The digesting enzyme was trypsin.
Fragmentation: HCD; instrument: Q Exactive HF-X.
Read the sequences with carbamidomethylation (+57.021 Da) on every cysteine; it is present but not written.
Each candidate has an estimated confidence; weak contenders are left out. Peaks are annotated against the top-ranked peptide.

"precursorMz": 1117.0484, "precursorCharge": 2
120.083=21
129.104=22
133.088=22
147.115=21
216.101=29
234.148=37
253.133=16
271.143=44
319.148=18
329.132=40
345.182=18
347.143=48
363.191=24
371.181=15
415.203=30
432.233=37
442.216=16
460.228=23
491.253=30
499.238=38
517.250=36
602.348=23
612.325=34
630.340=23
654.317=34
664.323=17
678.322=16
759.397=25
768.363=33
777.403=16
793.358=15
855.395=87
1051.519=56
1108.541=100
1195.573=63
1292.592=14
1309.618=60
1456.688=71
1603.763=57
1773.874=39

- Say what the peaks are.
  y1 +K: 147.115
y2 +S: 234.148
y3 +E: 363.191
y4 +Q: 491.253
y5 +Y: 654.317
y6 +N: 768.363
y7 +S: 855.395
y9 +PV: 1051.519
y10 +G: 1108.541
y11 +S: 1195.573
y12 +N: 1309.618
y13 +F: 1456.688
y14 +F: 1603.763
y16 +GL: 1773.874
b3 +AGS: 216.101
b4 +M: 347.143
b5 +I: 460.228
b6 +G: 517.250
b7 +L: 630.340
b8 +F: 777.403
y1-H2O: 129.104
y3-H2O: 345.182
y12-NH3: 1292.592
b4-H2O: 329.132
b5-H2O: 442.216
b6-H2O: 499.238
b7-H2O: 612.325
b8-H2O: 759.397
a4: 319.148
a5: 432.233
immonium F: 120.083

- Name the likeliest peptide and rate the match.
  AGSMIGLFFNSGPVSNYQESK (99%)